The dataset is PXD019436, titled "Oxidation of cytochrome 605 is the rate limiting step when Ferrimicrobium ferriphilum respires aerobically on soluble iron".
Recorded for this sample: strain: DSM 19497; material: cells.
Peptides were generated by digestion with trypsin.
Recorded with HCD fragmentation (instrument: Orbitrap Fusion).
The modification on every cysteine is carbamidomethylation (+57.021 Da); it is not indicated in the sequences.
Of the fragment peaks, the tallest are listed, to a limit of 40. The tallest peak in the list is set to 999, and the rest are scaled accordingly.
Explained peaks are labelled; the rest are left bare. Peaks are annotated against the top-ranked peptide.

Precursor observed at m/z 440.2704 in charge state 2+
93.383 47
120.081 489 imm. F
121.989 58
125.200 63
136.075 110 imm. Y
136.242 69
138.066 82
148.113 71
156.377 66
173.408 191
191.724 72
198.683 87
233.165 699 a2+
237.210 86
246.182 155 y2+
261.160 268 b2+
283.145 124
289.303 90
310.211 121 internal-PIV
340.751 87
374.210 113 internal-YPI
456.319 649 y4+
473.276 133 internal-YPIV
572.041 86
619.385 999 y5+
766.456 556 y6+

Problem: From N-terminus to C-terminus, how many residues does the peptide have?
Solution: The peptide is 7 residues long.

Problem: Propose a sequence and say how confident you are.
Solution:
#1 LFYPIVK	fairly confident, 95%

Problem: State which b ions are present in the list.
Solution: b2.